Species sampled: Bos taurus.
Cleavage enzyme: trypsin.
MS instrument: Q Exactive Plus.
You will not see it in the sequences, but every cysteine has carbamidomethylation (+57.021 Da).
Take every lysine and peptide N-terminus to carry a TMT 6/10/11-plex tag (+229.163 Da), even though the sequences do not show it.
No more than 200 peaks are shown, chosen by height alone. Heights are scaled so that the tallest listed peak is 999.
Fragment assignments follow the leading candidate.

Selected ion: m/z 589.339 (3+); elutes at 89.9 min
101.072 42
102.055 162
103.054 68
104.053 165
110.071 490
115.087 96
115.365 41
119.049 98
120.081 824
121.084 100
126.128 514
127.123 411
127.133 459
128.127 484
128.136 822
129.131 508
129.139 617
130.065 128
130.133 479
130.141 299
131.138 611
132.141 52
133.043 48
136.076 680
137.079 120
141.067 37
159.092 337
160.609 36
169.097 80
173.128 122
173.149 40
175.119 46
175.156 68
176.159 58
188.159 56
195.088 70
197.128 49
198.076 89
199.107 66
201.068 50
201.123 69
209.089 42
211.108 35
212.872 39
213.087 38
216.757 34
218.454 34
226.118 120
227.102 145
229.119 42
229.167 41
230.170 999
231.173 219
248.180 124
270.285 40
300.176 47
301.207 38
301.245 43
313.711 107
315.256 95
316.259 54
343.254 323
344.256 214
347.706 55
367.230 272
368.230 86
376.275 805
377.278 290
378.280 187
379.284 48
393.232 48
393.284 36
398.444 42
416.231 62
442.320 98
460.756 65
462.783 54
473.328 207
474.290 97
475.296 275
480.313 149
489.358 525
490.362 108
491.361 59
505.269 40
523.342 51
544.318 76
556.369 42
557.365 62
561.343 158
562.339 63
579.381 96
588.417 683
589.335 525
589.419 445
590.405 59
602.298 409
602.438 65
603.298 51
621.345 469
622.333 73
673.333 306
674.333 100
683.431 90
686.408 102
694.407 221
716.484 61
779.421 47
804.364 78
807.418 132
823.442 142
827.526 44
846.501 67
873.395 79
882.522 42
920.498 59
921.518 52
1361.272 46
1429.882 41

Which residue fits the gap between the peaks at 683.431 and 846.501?
Gap of 163.070 observed, consistent with residue mass 163.063 for tyrosine (Y).

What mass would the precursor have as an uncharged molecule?
The neutral mass is 1764.995 Da, from (m/z − 1.00728) × 3.

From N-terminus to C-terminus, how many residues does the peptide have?
The peptide has 10 residues.

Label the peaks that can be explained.
376.28 is y(1)+ +K, 489.36 is y(2)+ +I, 313.71 is y(3)++ +H, 683.43 is y(4)+ +G, 846.50 is y(5)+ +Y, 393.23 is b(1)+ +Y, 621.35 is b(3)+ +LD, 807.42 is b(4)+ +W, 920.50 is b(5)+ +I, 622.33 is y(8)-NH3++, 779.42 is a(4)+, 589.34 is prec+++, 110.07 is immonium H, 136.08 is immonium Y, 159.09 is immonium W, 230.17 is whole tag, 126.13 is reporter ion, 127.12 is reporter ion, 127.13 is reporter ion, 128.13 is reporter ion, 128.14 is reporter ion, 129.13 is reporter ion, 129.14 is reporter ion, 130.13 is reporter ion, 130.14 is reporter ion, 131.14 is reporter ion, 132.14 is reporter ion 13C, 137.08 is immonium Y 13C, 231.17 is whole tag 13C, 377.28 is y(1)+ 13C, 490.36 is y(2)+ 13C, 491.36 is y(2)+ 13C2

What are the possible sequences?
{"YLDWIYGHIK": 0.99}

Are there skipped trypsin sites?
It has none.

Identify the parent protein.
Vitamin K-dependent protein C (PROC, P00745), residues 436 to 445.

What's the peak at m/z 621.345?
That's b(3)+ at m/z 621.345, in other words the first 3 residues (YLD), charge 1+.